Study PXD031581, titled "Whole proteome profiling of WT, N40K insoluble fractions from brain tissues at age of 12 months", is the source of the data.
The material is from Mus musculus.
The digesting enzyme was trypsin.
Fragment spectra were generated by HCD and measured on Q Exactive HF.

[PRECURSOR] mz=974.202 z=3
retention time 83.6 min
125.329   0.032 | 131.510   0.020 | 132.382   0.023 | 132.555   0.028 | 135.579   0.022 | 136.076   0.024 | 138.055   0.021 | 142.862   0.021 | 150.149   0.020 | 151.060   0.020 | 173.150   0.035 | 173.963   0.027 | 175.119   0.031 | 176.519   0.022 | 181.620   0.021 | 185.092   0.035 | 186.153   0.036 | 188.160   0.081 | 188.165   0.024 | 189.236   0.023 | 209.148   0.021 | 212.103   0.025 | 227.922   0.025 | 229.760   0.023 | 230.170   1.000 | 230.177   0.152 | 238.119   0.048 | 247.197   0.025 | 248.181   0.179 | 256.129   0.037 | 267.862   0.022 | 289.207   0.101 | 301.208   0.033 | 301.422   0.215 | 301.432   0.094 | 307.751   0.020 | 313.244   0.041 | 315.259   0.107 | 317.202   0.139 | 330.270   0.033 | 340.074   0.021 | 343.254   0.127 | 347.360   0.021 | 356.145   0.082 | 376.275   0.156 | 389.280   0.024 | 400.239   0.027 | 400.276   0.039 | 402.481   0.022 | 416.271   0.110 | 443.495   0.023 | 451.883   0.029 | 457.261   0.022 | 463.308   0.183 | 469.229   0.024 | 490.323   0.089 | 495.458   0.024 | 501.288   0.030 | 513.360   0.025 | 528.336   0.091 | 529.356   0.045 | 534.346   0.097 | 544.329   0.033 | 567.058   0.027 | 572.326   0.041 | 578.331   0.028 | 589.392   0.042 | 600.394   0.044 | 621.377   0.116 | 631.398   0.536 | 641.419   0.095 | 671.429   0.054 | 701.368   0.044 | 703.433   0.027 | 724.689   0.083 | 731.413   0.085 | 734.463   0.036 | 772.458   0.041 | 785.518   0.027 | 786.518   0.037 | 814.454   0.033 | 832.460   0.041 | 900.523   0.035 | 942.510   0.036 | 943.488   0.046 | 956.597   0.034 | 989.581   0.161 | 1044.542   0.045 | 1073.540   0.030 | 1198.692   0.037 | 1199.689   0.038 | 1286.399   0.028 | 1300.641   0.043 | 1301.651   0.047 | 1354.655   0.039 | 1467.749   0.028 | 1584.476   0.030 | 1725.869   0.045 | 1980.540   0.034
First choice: (+229.16)-AVQLMQQM(+15.99)ANSNGSILPSALSASK(+229.16)
Confidence: 0.90
Other possibilities: nothing close
Calculated mass: 2919.5564 Da
Bonds covered: 12 of 23
Organism: Mus musculus
Marked peaks: whole tag = 230.170, b1 = 301.208, y1 = 376.275, b2 = 400.276, y2 = 463.308, b3 = 528.336, y3 = 534.346, y4 = 621.377, b4 = 641.419, y5 = 734.463, b5 = 772.458, b6 = 900.523, y8 = 989.581